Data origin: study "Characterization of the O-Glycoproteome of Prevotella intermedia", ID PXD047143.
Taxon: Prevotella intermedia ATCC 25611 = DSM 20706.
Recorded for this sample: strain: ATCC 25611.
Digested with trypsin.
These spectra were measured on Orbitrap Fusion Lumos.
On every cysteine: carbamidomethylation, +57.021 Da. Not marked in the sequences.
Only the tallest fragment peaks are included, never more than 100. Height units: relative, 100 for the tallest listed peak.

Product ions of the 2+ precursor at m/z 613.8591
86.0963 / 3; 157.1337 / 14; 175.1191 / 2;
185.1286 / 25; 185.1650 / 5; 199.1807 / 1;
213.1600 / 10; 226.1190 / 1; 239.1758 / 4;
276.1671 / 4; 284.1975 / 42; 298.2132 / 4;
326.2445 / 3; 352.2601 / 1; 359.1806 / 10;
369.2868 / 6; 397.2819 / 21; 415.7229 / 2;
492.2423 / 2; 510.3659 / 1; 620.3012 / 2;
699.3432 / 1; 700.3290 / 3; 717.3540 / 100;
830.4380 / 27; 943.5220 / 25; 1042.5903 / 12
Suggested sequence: AIVIIPQSETR
Confidence: almost certain, 99%
Modifications: none
Molecular formula: C54H95N15O17
Matched intensity: 97%
Bond coverage: 8 of 10
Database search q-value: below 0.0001
Observed mass: 1225.704 Da
Residues the ladder does not order: A1-I2, S8-E9
Fragment assignments:
y1: 175.1191
y2: 276.1671
y4: 492.2423
y5: 620.3012
y6: 717.3540
y6²⁺: 359.1806
y7: 830.4380
y7²⁺: 415.7229
y8: 943.5220
y9: 1042.5903
b2: 185.1286
b3: 284.1975
b4: 397.2819
b5: 510.3659
y6-H2O: 699.3432
y6-NH3: 700.3290
a2: 157.1337
a4: 369.2868
int(IV-CO): 185.1650
int(IV): 213.1600
int(PQ): 226.1190
int(IVI): 326.2445
imm(L/I): 86.0963